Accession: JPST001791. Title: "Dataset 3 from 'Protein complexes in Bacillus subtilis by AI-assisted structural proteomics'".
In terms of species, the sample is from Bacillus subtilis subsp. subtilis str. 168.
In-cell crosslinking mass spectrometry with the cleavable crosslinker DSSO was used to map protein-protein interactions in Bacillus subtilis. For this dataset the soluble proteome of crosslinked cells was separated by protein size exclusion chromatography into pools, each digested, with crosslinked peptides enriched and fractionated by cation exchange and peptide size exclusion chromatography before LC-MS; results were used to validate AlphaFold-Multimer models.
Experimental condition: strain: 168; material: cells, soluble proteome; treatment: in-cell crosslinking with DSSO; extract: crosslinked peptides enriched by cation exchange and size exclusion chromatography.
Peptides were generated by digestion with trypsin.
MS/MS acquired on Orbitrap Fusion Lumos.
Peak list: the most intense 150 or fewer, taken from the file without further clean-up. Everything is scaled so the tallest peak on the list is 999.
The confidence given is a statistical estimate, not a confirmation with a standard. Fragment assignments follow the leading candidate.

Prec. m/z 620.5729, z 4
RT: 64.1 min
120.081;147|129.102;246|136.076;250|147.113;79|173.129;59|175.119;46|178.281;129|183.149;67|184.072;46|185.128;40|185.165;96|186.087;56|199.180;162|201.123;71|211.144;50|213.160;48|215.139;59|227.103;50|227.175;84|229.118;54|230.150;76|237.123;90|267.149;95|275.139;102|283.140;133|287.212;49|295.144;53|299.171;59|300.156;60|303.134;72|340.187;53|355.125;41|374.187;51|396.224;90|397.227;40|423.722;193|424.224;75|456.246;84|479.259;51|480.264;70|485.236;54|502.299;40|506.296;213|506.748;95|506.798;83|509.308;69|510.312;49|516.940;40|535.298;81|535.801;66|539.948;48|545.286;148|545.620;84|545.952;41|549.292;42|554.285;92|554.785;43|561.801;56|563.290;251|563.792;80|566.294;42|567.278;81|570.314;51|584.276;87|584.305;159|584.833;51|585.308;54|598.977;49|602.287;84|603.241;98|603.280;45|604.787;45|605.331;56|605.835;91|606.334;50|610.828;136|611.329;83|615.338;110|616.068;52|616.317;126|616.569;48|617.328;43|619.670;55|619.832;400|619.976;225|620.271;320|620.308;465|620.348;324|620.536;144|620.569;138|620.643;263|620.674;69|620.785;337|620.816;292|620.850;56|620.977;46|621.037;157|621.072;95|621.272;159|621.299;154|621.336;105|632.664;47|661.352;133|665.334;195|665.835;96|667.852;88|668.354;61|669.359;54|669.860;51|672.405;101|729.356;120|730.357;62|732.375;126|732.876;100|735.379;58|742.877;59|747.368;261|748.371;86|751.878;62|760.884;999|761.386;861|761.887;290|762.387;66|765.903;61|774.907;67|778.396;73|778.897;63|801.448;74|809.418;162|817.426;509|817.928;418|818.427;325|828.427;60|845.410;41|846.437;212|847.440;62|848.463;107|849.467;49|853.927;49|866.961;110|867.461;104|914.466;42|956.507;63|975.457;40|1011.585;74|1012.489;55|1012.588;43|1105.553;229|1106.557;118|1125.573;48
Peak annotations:
Imm-F 120.081
y1-H2O 129.102
Imm-Y 136.076
y1 147.113
int(LV-CO) 185.165
int(DL-CO) 201.123
int(LV) 213.160
int(PE) 227.103
int(DL) 229.118
int(TK) 230.150
int(IGE) 300.156
b4-NH3 355.125
int(ETKP) 456.246
b5 485.236
y15^3 545.286
y15^3 13C 545.620
y15^3 13C2 545.952
b6-H2O 566.294
b6-NH3 567.278
b6 584.305
b6 13C 585.308
precursor-H2O^4 616.068
precursor-NH3^4 616.317
precursor-NH3^4 13C 616.569
y11^2 617.328
precursor^4 620.569
y17^3 632.664
y6 661.352
y12^2 667.852
y12^2 13C 668.354
b7-H2O 729.356
b7-H2O 13C 730.357
b7 747.368
b7 13C 748.371
y14-H2O^2 751.878
y14^2 760.884
y14^2 13C 761.386
y14^2 13C2 761.887
y14^2 13C3 762.387
y15^2 817.426
y15^2 13C 817.928
y15^2 13C2 818.427
b8-H2O 828.427
b8 846.437
b8 13C 847.440
y16^2 866.961
y16^2 13C 867.461
y10 1105.553
y10 13C 1106.557
Match: QAGDLVYVIGETKPEFAGSELQK
Assignment confidence: 99%
Monoisotopic mass: 2478.2642 Da; Precursor error: -0.7 ppm; Share of listed intensity explained: 43%; Bonds covered: 10 of 22; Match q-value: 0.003; Protein's organism: Bacillus subtilis; Precursor neutral mass: 2478.262 Da; Order taken from the database: Q1-L5, G10-E11, P14-A17, G18-Q22